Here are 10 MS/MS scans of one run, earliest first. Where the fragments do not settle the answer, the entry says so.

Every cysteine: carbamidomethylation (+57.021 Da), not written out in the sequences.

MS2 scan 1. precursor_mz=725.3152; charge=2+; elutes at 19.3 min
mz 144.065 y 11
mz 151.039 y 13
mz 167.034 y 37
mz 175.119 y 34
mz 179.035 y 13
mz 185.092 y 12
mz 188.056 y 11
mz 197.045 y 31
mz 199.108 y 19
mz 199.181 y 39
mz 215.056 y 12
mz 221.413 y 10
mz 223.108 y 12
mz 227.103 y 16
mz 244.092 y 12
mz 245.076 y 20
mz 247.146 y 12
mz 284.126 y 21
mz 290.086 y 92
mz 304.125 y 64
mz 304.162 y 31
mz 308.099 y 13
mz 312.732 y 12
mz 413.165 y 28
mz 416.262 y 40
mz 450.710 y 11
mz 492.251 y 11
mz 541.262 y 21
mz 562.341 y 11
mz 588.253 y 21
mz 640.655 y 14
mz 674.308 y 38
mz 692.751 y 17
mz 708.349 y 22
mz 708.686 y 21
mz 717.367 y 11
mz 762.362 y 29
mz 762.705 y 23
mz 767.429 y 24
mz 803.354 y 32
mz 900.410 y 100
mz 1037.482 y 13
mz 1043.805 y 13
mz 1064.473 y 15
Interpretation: unknown
Measured neutral mass: 1448.616 Da

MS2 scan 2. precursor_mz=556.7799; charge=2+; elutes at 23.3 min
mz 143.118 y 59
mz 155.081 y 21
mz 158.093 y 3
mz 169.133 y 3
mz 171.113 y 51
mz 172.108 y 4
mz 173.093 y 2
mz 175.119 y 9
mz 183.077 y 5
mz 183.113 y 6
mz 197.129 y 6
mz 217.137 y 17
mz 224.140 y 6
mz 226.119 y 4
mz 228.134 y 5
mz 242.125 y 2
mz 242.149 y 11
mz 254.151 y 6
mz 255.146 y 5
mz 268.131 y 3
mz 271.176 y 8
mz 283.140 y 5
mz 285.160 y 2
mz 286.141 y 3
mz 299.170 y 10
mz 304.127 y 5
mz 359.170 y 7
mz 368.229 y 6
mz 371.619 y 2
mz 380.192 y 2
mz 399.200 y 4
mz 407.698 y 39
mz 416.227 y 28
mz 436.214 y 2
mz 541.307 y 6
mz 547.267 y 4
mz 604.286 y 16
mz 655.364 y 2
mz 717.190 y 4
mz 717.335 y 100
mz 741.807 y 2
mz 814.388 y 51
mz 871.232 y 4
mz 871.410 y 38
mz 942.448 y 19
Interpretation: unknown
Measured neutral mass: 1111.545 Da

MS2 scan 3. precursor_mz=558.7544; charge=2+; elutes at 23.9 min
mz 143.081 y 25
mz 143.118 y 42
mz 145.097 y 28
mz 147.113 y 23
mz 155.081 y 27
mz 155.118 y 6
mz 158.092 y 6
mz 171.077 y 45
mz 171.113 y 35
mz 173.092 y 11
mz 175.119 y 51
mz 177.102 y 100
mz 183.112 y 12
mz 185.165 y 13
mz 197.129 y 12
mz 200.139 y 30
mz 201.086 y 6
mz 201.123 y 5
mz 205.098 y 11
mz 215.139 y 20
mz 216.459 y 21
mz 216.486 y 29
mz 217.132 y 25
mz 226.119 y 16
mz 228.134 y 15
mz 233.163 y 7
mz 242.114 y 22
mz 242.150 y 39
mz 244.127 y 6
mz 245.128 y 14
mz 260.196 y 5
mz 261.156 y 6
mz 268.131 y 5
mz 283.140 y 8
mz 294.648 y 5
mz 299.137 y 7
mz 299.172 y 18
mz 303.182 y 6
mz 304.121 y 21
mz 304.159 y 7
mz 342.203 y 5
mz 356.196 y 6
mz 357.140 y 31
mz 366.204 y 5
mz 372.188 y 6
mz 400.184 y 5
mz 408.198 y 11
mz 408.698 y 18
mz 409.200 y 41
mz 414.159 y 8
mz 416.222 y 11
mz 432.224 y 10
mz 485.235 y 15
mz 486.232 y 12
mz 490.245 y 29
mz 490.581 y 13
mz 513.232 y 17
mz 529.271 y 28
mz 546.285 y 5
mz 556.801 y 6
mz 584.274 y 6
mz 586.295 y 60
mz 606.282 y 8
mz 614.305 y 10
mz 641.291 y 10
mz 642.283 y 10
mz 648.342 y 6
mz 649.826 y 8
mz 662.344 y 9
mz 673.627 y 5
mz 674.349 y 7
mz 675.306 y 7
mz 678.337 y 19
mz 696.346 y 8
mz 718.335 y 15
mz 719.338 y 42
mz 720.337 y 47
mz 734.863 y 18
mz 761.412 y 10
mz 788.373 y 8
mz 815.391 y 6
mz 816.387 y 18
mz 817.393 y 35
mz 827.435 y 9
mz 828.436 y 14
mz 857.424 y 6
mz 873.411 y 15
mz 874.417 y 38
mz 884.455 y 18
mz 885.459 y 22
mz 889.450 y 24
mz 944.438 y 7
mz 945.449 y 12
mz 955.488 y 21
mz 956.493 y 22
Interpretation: unidentified
Measured neutral mass: 1115.494 Da

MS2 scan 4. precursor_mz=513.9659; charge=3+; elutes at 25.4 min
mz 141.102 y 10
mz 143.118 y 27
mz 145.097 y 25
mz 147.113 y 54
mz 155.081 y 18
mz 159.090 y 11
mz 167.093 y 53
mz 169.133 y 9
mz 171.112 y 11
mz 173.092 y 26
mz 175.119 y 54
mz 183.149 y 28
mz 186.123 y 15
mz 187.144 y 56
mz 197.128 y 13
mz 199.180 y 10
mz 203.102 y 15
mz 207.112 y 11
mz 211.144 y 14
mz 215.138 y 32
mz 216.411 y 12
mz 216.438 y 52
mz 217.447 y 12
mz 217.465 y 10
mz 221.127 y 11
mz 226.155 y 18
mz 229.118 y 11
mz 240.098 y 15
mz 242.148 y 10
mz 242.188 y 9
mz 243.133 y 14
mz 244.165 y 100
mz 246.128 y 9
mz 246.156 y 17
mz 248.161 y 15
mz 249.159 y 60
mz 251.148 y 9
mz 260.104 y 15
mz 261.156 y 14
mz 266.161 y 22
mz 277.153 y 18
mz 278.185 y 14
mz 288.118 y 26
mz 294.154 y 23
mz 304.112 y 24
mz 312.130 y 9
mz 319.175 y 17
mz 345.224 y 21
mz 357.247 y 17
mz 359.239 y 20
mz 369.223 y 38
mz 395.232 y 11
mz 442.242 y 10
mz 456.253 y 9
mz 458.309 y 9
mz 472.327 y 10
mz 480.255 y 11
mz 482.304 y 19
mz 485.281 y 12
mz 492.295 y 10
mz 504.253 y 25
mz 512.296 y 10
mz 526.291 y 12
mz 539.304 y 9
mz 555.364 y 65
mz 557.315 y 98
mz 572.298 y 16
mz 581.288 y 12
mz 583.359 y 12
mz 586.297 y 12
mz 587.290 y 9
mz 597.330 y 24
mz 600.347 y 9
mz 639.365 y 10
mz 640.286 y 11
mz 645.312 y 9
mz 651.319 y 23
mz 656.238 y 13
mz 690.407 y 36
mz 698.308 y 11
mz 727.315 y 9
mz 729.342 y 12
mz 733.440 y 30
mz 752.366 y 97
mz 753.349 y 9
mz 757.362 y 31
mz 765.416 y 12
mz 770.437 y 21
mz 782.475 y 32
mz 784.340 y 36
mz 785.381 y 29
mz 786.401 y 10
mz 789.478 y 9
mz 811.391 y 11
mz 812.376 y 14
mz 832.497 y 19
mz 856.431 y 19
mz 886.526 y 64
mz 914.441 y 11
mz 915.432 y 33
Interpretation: unassigned
Measured neutral mass: 1538.876 Da

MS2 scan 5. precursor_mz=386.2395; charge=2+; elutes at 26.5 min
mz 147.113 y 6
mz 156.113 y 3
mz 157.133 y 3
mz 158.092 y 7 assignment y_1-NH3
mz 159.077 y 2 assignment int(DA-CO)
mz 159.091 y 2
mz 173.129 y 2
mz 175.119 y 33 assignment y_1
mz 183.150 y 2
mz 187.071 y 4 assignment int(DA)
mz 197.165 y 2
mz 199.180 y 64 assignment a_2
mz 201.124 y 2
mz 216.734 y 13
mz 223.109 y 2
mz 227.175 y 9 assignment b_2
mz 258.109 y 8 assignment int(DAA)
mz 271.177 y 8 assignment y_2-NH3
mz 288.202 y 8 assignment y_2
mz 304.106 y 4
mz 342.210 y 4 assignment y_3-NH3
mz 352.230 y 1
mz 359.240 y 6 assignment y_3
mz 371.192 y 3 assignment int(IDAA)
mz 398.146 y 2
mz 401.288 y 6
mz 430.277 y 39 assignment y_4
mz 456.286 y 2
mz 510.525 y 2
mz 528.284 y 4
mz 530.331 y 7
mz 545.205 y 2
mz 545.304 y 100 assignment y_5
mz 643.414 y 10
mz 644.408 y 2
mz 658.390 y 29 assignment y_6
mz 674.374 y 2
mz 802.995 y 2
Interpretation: IIDAALR (95%)
Elemental formula: C34H62N10O10 | Calculated mass: 770.4650 Da | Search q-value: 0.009 | Measured neutral mass: 770.464 Da

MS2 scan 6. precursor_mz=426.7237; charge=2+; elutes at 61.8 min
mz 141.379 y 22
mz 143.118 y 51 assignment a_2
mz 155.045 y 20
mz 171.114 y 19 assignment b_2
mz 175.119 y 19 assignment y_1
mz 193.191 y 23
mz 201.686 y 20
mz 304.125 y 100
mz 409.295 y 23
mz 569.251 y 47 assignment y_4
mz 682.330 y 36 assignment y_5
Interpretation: GLIFCSR (75%)
Measured neutral mass: 851.433 Da

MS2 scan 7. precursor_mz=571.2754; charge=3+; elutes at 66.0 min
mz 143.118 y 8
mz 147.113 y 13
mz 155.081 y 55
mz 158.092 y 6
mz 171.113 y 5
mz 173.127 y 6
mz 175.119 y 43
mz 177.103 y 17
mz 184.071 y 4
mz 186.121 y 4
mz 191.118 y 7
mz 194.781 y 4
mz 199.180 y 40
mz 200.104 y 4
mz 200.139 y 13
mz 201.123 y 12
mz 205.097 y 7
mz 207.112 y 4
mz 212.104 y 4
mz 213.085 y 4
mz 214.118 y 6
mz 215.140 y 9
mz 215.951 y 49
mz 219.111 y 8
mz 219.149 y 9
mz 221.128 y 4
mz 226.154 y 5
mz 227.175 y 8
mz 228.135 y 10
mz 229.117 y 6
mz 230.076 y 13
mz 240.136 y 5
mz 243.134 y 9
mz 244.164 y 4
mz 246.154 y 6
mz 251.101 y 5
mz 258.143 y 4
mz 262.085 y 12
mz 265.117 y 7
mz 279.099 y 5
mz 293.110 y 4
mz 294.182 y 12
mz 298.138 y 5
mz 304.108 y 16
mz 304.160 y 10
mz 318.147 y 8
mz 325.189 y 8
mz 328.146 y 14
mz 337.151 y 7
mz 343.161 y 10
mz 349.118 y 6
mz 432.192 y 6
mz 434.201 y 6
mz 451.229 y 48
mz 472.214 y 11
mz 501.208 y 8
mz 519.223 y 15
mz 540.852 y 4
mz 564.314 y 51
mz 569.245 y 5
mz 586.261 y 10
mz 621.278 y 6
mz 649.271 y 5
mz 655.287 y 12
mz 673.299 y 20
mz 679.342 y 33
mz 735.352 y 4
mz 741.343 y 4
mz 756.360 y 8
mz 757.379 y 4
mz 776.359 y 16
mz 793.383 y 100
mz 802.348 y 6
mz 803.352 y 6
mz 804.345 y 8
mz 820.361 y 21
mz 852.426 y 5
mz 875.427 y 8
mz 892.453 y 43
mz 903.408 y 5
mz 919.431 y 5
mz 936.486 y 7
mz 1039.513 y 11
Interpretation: unassigned
Measured neutral mass: 1710.804 Da

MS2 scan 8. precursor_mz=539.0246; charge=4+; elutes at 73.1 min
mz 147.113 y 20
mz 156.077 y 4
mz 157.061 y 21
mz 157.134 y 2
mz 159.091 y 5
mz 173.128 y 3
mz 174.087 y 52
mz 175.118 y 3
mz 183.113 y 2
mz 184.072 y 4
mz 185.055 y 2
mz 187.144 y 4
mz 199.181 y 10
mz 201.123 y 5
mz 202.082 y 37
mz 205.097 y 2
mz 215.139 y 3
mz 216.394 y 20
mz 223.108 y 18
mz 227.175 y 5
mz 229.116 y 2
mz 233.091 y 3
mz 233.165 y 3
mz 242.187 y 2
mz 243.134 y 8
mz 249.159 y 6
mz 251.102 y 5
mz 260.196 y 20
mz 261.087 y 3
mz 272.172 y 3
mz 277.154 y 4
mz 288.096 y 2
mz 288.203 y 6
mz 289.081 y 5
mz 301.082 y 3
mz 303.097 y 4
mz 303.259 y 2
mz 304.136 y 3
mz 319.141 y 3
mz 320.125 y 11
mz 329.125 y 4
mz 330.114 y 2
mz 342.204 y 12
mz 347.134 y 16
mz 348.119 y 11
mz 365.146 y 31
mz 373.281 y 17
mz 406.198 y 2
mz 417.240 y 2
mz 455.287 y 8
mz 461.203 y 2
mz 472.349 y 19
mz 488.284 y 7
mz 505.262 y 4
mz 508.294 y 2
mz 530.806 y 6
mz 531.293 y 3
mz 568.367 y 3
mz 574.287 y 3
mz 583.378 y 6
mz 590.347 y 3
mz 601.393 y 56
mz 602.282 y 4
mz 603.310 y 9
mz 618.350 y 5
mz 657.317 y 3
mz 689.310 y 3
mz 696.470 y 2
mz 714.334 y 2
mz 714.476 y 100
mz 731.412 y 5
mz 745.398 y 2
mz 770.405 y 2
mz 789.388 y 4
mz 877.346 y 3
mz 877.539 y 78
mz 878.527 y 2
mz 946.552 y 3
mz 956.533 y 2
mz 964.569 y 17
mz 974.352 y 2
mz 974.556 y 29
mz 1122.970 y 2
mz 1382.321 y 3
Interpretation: unknown
Measured neutral mass: 2152.069 Da
Several fragments fit a peptide of similar m/z: NSYLEVLLK/2 at m/z 539.81, with y_1 147.113, b_2 202.082, y_2 260.196, b_3 365.146, y_3 373.281, y_4 472.349, y_5 601.393, y_6 714.476, y_7 877.539, y_8 964.569

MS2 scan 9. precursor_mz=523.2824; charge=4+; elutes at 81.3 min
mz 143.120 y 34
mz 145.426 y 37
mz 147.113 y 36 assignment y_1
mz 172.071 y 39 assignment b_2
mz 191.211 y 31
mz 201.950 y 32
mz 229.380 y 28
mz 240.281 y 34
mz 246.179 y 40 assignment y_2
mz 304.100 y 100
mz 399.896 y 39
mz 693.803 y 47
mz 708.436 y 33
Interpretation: NGLLHGQFTLPFFKDEVK (30%)
Measured neutral mass: 2089.100 Da

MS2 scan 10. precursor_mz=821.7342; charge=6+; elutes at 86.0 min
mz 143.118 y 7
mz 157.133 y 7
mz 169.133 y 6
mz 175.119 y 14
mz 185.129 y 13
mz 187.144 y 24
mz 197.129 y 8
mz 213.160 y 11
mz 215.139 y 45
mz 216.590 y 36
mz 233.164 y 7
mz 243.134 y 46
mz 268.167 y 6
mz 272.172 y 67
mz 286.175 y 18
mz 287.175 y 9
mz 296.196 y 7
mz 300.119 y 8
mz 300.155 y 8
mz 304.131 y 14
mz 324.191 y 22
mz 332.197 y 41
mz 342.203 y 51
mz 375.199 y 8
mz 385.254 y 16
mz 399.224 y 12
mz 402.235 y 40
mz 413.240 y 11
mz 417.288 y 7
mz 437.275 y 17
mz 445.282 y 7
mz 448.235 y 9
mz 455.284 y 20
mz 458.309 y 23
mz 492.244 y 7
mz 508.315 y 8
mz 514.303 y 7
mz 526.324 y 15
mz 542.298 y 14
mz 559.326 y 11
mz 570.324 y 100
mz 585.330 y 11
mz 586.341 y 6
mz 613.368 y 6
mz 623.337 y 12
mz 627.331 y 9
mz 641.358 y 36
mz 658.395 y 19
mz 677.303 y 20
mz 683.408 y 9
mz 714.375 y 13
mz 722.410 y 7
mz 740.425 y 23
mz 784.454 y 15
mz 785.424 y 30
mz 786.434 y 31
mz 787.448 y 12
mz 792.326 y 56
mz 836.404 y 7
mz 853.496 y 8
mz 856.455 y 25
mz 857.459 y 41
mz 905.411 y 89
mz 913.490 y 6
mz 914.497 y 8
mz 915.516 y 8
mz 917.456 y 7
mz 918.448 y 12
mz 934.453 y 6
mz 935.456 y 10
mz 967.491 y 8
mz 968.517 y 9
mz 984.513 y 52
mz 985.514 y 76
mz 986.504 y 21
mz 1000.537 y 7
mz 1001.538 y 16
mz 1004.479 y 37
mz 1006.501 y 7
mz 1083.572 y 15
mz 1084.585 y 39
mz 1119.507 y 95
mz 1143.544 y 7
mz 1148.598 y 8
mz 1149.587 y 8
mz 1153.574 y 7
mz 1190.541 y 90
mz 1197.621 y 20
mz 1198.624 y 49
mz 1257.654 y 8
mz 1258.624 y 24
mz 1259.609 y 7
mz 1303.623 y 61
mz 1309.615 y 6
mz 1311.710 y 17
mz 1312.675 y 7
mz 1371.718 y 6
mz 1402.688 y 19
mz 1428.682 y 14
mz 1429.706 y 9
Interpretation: no peptide assigned
Measured neutral mass: 4924.362 Da
Several fragments fit a peptide of similar m/z: LAFLNVQAAEEALPR/2 at m/z 821.45, with y_1 175.119, b_2 185.129, y_2 272.172, b_3 332.197, y_3 385.254, b_4 445.282, b_5 559.326, b_6 658.395, y_6 714.375, y_8 856.455, y_9 984.513, y_10 1083.572, y_11 1197.621, b_12 1257.654

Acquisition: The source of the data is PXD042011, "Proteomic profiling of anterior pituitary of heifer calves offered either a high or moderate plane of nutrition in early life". Sample organism: Bos taurus. Sample conditions: material: anterior pituitary; time: 21 weeks of age. Proteins were cut into peptides with trypsin. Acquisition details: instrument Q Exactive HF, fragmentation HCD.